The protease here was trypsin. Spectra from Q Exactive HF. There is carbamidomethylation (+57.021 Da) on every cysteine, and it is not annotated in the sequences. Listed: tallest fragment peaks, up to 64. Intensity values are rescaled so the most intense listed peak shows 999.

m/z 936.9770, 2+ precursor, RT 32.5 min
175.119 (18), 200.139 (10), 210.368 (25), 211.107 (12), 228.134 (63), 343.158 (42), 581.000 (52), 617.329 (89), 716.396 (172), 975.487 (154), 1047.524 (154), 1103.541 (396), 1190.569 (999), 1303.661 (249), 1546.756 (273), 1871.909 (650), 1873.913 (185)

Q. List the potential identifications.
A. VQVDQLSGASGDVLNNTR
Certainty: almost certain
Next best: none

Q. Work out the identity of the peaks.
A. 175.119: y1 | 200.139: a2 | 211.107: b2-NH3 | 228.134: b2 | 343.158: int(QVD) | 617.329: y5 | 716.396: y6 | 975.487: y9 | 1103.541: y11 | 1190.569: y12 | 1303.661: y13 | 1546.756: y15

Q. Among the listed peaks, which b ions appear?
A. b2.

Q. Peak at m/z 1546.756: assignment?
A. The peak at m/z 1546.756 is assigned to y15, which represents the last 15 residues (DQLSGASGDVLNNTR), charge 1+.

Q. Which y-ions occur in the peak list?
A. y1, y5, y6, y9, y11, y12, y13 and y15.